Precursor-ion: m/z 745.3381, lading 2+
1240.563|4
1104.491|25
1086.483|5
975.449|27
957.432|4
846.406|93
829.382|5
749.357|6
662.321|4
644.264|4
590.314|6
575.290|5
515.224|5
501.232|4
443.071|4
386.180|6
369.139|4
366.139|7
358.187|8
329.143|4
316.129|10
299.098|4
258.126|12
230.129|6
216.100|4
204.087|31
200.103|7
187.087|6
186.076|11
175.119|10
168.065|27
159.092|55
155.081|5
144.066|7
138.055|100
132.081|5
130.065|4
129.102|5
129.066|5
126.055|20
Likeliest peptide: GAAWEEPSSGNGTAR, near certain, 99%
Calculated mass: 1488.6593 Da
Precursor mass error: +1.6 ppm
Share of listed intensity explained: 54%
Backbone bonds with an ion: 9 of 14
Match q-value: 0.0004
Residues the ladder does not order: G1-A2, G10-A14
Assignments:
m/z 129.07: b2
m/z 159.09: imm. W
m/z 175.12: y1
m/z 200.10: b3
m/z 230.13: int AW-CO
m/z 258.13: int AW
m/z 316.13: int WE
m/z 329.14: int PSSG
m/z 358.19: a4
m/z 386.18: b4
m/z 515.22: b5
m/z 575.29: y6
m/z 644.26: b6
m/z 662.32: y7
m/z 749.36: y8
m/z 829.38: y9-NH3
m/z 846.41: y9
m/z 957.43: y10-H2O
m/z 975.45: y10
m/z 1086.48: y11-H2O
m/z 1104.49: y11

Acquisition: Taxonomy: Mus musculus. Conditions of this sample: strain: E14 embryonic stem cells; material: cells; treatment: control: 3HA tag only (empty pCAG-3HA); extract: anti-HA immunoprecipitation. The peptides result from digestion with trypsin. Which instrument and fragmentation? Q Exactive and HCD.